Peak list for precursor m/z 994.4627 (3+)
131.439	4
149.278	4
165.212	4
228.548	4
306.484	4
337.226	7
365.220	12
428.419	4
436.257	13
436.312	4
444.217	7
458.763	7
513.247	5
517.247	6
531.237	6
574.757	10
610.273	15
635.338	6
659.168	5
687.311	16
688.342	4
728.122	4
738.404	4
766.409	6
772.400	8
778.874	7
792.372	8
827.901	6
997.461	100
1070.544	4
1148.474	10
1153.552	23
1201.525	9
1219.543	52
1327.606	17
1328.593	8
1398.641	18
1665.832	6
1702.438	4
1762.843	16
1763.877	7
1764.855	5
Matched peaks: 997.46 is y7; 1153.55 is y9 +GV; 1327.61 is y10 +C[Propionamide]; 1398.64 is y11 +A; 1762.84 is y15; 635.34 is b3 +[TMT6plex]-NQY; 772.40 is b4 +H; 444.22 is b5(2+) +D; 531.24 is b6(2+) +C[Propionamide]; 574.76 is b7(2+) +S; 1219.54 is b8 +A; 610.27 is b8(2+); 687.31 is b10(2+) +PG; 792.37 is b12(2+) +PL; 827.90 is b13(2+) +A; 1201.53 is b8-H2O; 365.22 is internal PGPL; 436.26 is internal PGPLA
Assignment: [TMT6plex]-NQYHDC[Propionamide]SAPGPLAC[Propionamide]GVPYTC[Propionamide]C[Propionamide]IR, probability 0.99
Mods: a TMT 6/10/11-plex tag on the N-terminus, propionamide on C6, propionamide on C14, propionamide on C20 and propionamide on C21
Elemental formula: C124[13C]4H198N35[15N]O38S4
Matched intensity: 73%
Backbone bonds with an ion: 11 of 22
Species: Mus musculus
Neutral mass: 2980.366 Da
Order not shown by the fragments: N1-Y3, P9-G10, P11-L12, G15-V16, P17-R23

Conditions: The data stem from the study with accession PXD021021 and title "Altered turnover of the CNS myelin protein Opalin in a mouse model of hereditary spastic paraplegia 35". Source species: Mus musculus. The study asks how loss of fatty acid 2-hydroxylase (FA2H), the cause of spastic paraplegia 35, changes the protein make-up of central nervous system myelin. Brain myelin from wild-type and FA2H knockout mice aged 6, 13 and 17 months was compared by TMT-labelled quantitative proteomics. Conditions of this sample: material: brain myelin; mixed conditions: wild type and FA2H knockout at 6, 13 and 17 months. Proteins were subjected to digestion with trypsin. The instrument in this experiment was LTQ Orbitrap Velos. These are deconvoluted peaks, so an ion of higher charge, the precursor included, can appear at its 1+ m/z.